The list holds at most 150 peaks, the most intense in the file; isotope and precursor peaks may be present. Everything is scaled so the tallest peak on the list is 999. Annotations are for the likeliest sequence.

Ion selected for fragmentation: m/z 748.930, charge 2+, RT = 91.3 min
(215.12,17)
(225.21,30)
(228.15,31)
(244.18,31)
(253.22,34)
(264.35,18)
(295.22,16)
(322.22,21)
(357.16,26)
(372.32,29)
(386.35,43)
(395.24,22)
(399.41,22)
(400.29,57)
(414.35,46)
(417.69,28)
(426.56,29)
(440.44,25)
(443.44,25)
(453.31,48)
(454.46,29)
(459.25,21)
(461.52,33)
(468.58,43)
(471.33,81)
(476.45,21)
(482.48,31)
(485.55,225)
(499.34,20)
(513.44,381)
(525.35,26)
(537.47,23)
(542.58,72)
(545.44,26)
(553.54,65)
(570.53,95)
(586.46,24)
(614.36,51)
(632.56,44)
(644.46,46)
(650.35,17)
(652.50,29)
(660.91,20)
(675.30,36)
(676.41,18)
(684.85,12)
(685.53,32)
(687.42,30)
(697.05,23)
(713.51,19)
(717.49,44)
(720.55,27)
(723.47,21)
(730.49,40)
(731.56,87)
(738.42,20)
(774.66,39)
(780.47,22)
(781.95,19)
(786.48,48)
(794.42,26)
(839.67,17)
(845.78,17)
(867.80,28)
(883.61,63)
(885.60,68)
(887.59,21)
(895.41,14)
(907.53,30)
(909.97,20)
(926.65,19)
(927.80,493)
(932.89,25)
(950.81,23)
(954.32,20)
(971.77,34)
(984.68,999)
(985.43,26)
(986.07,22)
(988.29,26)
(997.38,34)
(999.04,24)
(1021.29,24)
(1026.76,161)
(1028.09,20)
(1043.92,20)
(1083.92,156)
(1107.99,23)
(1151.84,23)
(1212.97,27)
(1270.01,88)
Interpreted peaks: 717.49: y6, 774.66: y7, 887.59: y8, 984.68: y9, 1083.92: y10, 1270.01: y11, 720.55: y13++, 414.35: b4, 513.44: b5, 723.47: b7, 780.47: b8, 386.35: a4, 485.55: a5
Putative IDs: {"GIGWVPIGSLD(cam)VVK": "doubtful", "(cam)-GIGWVPIGSLDVVK": "doubtful", "GIGWVPIGSLDVVK(cam)": "doubtful"}
The doubt is over which residue is modified.
Neutral mass: 1495.845 Da

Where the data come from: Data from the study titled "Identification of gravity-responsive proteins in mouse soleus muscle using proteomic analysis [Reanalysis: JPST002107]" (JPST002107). Species sampled: Mus musculus. Digestion of the proteins employed trypsin. Recorded with CID fragmentation (instrument: LTQ Orbitrap Elite). Expect fragment mass errors of up to 0.5 m/z.